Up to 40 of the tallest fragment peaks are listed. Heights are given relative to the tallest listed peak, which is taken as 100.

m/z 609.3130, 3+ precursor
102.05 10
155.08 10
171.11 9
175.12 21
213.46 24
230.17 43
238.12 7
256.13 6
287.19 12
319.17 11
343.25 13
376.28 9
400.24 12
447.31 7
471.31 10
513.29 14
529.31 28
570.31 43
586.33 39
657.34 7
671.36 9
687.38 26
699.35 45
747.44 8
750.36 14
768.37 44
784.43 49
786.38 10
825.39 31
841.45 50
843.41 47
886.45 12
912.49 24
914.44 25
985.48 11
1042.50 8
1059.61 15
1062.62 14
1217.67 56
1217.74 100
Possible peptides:
1. (+229.16)-GP(+15.99)P(+15.99)GESGAAGPTGPIGSR	probable
Mods: a TMT 6/10/11-plex tag on the N-terminus, oxidation on P2 and oxidation on P3; Calculated mass: 1824.9169 Da; Matched intensity: 70%; Bonds covered: 15 of 17; From protein: Collagen alpha-2(I) chain (COL1A2, P08123); Protein's organism: Homo sapiens
Peak identities: imm. E at 102.05 | int GP at 155.08 | int IG at 171.11 | y1 at 175.12 | whole tag at 230.17 | int GPT-H2O at 238.12 | int GPT at 256.13 | b1 at 287.19 | y3 at 319.17 | b2 at 400.24 | b3 at 513.29 | y5 at 529.31 | b4 at 570.31 | y6 at 586.33 | a5 at 671.36 | y7 at 687.38 | b5 at 699.35 | b6-H2O at 768.37 | y8 at 784.43 | b6 at 786.38 | b7-H2O at 825.39 | y9 at 841.45 | b7 at 843.41 | a8 at 886.45 | y10 at 912.49 | b8 at 914.44 | b9 at 985.48 | b10 at 1042.50

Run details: Organism of origin: Homo sapiens. Digested with trypsin. The spectra were recorded on Q Exactive HF-X. The software merged each recognised isotope cluster into one peak at charge 1.